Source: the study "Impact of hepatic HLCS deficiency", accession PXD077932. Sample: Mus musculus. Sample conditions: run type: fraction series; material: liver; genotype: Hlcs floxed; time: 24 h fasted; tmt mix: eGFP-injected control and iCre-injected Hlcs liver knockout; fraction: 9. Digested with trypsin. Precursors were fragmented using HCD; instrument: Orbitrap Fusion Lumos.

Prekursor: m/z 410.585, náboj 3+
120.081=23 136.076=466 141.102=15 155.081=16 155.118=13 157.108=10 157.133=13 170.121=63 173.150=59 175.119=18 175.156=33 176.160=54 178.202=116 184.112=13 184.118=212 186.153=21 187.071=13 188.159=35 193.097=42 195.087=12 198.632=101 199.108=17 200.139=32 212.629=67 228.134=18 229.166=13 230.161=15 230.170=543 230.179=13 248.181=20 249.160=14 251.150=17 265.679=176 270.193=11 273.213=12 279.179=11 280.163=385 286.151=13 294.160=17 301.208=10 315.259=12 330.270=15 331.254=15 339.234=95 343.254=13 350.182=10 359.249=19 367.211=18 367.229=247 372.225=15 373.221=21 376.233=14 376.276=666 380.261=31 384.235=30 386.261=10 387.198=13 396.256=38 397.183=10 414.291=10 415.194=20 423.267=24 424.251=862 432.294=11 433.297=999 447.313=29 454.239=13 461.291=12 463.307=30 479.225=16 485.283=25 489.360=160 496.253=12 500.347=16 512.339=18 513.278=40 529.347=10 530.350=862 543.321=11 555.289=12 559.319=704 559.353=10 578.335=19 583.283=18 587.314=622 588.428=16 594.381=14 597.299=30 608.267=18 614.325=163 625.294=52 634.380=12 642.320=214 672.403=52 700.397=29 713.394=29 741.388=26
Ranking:
1. (tmt)-HGYIPGK(tmt) | probable
Elemental formula: C52[13C]8H94N12[15N]2O13
Explained intensity: 72%
Bond coverage: 6 of 6
Protein match: Coronin-1C (Coro1c, Q9WUM4)
Location: 392-398
Observed mass: 1228.733 Da
Residues whose order the peaks leave open: none
Peak identities:
136.076 imm. Y
155.081 int PG
184.118 b1++
212.629 b2++
230.170 cleaved tag
265.679 y3++
294.160 b3++
339.234 a1
359.249 y1-NH3
367.229 b1
376.276 y1
396.256 a2
424.251 b2
433.297 y2
512.339 y3-H2O
530.350 y3
559.319 a3
587.314 b3
672.403 a4
700.397 b4